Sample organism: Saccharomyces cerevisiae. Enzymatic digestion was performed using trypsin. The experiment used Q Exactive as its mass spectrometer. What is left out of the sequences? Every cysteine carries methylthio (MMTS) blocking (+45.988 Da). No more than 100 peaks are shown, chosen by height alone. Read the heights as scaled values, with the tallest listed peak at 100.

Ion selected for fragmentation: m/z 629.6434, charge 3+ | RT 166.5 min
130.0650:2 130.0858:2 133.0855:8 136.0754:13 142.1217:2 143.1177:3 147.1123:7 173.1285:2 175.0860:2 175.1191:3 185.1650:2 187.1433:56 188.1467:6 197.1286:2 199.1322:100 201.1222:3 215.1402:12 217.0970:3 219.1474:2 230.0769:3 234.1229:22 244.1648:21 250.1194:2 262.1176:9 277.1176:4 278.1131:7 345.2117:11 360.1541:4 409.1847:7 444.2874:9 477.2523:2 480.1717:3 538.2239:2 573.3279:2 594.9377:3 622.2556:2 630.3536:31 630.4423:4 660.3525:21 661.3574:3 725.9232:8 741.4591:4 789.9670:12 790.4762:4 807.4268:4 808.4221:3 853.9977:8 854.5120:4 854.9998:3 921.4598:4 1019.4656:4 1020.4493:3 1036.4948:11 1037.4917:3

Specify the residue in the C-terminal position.
K, lysine.

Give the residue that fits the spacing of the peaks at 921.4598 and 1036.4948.
Subtraction gives 115.0350, which matches the residue mass of aspartate (D) (115.0269).

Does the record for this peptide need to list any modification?
No, none.

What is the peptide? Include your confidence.
1. NFFETLVDNFSEVTPK (0.99)

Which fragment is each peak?
130.0858 [y1-NH3], 147.1123 [y1], 234.1229 [a2], 244.1648 [y2], 262.1176 [b2], 345.2117 [y3], 409.1847 [b3], 444.2874 [y4], 538.2239 [b4], 573.3279 [y5], 622.2556 [b5-NH3], 660.3525 [y6], 661.3574 [y6 isotope], 807.4268 [y7], 921.4598 [y8], 1019.4656 [y9-NH3], 1036.4948 [y9], 1037.4917 [y9 isotope]

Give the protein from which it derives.
Sorting nexin MVP1 (MVP1, P40959), residues 318 to 333.

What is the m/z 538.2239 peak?
m/z 538.2239 represents b4, namely the first 4 residues (NFFE), charge 1+.

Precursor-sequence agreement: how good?
The error is -0.8 ppm, given a calculated m/z of 629.6439.